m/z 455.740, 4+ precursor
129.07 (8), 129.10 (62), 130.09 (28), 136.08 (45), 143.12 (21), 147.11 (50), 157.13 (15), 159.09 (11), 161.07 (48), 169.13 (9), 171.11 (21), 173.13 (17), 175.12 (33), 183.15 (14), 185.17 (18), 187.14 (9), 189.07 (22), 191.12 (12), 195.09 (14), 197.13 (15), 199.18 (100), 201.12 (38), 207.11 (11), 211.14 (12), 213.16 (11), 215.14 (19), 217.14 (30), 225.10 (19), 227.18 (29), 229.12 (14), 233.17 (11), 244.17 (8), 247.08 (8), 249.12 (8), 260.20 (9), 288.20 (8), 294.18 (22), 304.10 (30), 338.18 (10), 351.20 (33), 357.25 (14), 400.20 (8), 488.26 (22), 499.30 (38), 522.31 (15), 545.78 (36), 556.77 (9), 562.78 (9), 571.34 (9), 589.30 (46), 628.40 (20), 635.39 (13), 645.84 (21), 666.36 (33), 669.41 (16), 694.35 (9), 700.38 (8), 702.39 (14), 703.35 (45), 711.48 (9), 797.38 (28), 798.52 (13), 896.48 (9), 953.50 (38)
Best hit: ILGMDLSHGGHLTHGFK
Chance of being right: 0.99
Modifications: none | Calculated mass: 1818.9199 Da | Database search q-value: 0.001 | Order not shown by the fragments: G3-M4, L6-S7, G10-H11, L12-T13
Fragment matches:
y1-H2O	129.10
y1-NH3	130.09
y1	147.11
a2	199.18
b2	227.18
y2	294.18
int. GMD	304.10
int. LSH	338.18
y3	351.20
y4	488.26
y10++	545.78
y12++	645.84
y13-H2O++	694.35
y6	702.39
y13++	703.35
y15++	797.38
y8	896.48
y9	953.50

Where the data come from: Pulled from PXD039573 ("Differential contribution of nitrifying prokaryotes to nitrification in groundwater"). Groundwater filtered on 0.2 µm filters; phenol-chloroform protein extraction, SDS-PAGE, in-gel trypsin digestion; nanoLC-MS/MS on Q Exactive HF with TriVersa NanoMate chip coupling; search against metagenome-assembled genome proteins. Recorded for this sample: material: groundwater filter biomass (0.2 µm); setting: karstic carbonate rock aquifer groundwater; extract: phenol-chloroform protein extract, in-gel tryptic digest. Protease used: trypsin. Mass spectrometer Q Exactive HF, fragmentation HCD.